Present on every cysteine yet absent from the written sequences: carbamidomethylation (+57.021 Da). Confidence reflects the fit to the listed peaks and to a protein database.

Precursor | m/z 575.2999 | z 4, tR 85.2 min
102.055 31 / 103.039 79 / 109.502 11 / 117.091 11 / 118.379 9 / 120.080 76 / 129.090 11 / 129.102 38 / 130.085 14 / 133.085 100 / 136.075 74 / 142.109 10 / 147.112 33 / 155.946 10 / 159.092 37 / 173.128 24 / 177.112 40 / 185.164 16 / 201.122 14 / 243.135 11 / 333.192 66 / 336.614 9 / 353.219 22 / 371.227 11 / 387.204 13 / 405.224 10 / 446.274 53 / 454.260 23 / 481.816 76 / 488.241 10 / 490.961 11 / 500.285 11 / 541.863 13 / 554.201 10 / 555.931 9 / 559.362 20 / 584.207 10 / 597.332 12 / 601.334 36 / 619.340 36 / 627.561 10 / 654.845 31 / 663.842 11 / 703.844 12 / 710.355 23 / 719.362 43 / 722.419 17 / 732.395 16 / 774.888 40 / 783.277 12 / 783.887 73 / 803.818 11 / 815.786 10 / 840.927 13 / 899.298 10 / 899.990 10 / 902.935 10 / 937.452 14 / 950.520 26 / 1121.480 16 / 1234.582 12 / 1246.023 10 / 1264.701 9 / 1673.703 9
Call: EKLTFLEEDDKDLYILWK
Assignment confidence: secure
Theoretical neutral mass: 2297.1831 Da
Protein: Dipeptidyl peptidase 3 (DPP3, Q9NY33)
Location: 422-439
Protein's organism: Homo sapiens
Precursor neutral mass: 2297.170 Da
Labelled peaks:
102.06  a1
120.08  F immonium
129.10  y1-H2O
130.09  y1-NH3
136.08  Y immonium
147.11  y1
159.09  W immonium
177.11  b3-H2O 2+
243.14  internal-LE
333.19  y2
353.22  b3-H2O
371.23  b3
446.27  y3
454.26  b4-H2O
559.36  y4
597.33  y9 2+
601.33  b5-H2O
619.34  b5
654.85  y10 2+
710.36  y11-H2O 2+
719.36  y11 2+
722.42  y5
774.89  y12-H2O 2+
783.89  y12 2+
950.52  y7

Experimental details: Species: Homo sapiens. Digestion was done with trypsin. Peptides were fragmented with HCD.